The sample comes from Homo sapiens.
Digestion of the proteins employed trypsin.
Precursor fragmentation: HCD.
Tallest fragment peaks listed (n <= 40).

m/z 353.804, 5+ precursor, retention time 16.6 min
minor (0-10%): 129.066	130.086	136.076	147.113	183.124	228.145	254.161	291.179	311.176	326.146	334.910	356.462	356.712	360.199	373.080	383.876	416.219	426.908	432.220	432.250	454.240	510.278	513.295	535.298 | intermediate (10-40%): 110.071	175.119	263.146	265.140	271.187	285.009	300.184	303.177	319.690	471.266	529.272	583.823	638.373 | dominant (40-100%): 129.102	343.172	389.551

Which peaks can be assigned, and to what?
y1 = 175.119; b2 = 228.145; y4++ = 265.140; b5-H2O++ = 291.179; b5++ = 300.184; y2 = 303.177; b3-NH3 = 326.146; b3 = 343.172; y10+++ = 389.551; y3 = 432.220; y11+++ = 432.250; b4-NH3 = 454.240; b4 = 471.266; internal PARGQ = 510.278; y4 = 529.272; y9++ = 535.298; y10++ = 583.823; internal PARGQK = 638.373

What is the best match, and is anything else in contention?
RADKKPARGQKPEQR (0.99)

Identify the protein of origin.
Histone H1.10 (H1-10, Q92522), residues 156 to 170.